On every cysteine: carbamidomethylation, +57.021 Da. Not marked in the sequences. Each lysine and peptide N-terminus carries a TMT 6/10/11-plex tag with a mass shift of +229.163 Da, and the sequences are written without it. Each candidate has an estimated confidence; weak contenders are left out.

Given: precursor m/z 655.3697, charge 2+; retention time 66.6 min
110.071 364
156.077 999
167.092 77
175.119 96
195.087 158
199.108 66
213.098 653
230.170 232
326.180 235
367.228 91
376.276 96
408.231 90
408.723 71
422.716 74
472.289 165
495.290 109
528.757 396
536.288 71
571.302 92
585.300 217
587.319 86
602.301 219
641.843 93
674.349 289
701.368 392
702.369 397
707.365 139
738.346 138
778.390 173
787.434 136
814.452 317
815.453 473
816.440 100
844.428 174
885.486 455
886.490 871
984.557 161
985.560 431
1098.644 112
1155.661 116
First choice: NEEVLAVLGH [99%]
Formula: C55[13C]4H97N14[15N]O18
Calculated monoisotopic mass: 1308.7241 Da
Error: +0.6 ppm
Share of listed intensity explained: 43%
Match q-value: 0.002
Measured neutral mass: 1308.725 Da
Order not fixed by the main ion series: N1-E3
Marked peaks: {"110.071": "imm H", "156.077": "y1", "195.087": "y2-18", "213.098": "y2", "230.170": "whole tag", "326.180": "y3", "602.301": "b3", "701.368": "b4", "814.452": "b5", "885.486": "b6", "984.557": "b7"}

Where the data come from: Organisms in this study: Homo sapiens and Mus musculus. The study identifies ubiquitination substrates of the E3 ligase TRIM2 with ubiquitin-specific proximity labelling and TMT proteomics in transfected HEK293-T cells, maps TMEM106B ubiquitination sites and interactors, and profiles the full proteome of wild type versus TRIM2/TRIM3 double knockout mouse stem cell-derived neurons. Lysis, reduction/alkylation, SP3 trypsin digestion, TMT isobaric labelling, pooling, offline high pH reversed-phase fractionation; nanoLC C18 with DDA on Orbitrap Fusion Lumos, positive mode. The sample: method: TMT isobaric labelling, high pH reversed-phase fractionation, nanoLC-MS/MS DDA; fraction: fraction 10. Protease: trypsin. Fragmentation: HCD.